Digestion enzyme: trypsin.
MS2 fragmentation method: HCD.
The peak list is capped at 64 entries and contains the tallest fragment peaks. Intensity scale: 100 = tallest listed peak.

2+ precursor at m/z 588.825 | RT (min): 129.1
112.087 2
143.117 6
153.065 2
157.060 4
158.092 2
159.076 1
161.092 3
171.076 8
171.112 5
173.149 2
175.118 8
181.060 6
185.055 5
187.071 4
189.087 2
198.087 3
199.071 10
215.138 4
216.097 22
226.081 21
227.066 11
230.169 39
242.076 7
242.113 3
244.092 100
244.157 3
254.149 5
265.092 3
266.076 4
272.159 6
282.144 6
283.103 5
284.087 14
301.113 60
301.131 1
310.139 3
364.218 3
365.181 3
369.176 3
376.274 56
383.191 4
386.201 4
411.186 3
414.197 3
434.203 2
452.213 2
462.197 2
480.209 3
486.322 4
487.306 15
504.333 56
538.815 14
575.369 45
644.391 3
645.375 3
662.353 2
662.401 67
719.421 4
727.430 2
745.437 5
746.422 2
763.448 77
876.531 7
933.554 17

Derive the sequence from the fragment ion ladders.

A neutral mass of 1175.635 Da follows from the precursor at m/z 588.825 with charge 2+.

Reading the y ions from the C-terminus, with water plus a proton (19.018) as the start:
y1 376.274: +357.256 = K(+229.16)
y2 504.333: +128.059 = Q
y3 575.369: +71.036 = A
y4 662.401: +87.032 = S
y5 763.448: +101.047 = T
y6 876.531: +113.083 = L/I
y7 933.554: +57.023 = G
Interval from the last y ion to the full peptide (MH+): 243.09 = a gap that may be D + Q, or E + N, or G + W (this step gives no order)

b ions: N-terminus first, starting mass one proton (1.007):
b2 244.092: +243.085 = a gap that may be D + Q, or E + N, or G + W (this step gives no order)
b3 301.113: +57.021 = G
b4 414.197: +113.084 = L/I

Reading, N- to C-terminus: [243.085]GLTSAQK[+229.1629] (unresolved stretches are given as masses). I and L are not distinguished.

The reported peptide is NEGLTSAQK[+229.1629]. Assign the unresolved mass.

NE accounts for the 243.085 gap (calc. 243.086).
Total: 1175.635 Da calculated, 1175.635 Da from the precursor.

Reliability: 99%
Marked peaks: int GL-CO at 143.12; int SA at 159.08; int TS-CO at 161.09; int TS-H2O at 171.08; int GL at 171.11; int EG at 187.07; int TS at 189.09; int LT at 215.14; a2 at 216.10; b2-H2O at 226.08; b2-NH3 at 227.07; tag ion at 230.17; b2 at 244.09; int GLT-H2O at 254.15; int GLT at 272.16; b3-H2O at 283.10; b3-NH3 at 284.09; b3 at 301.11; y1 at 376.27; a4 at 386.20; b4 at 414.20; y2-H2O at 486.32; y2-NH3 at 487.31; y2 at 504.33; y3 at 575.37; y4-H2O at 644.39; y4-NH3 at 645.38; y4 at 662.40; y5-H2O at 745.44; y5-NH3 at 746.42; y5 at 763.45; y6 at 876.53; y7 at 933.55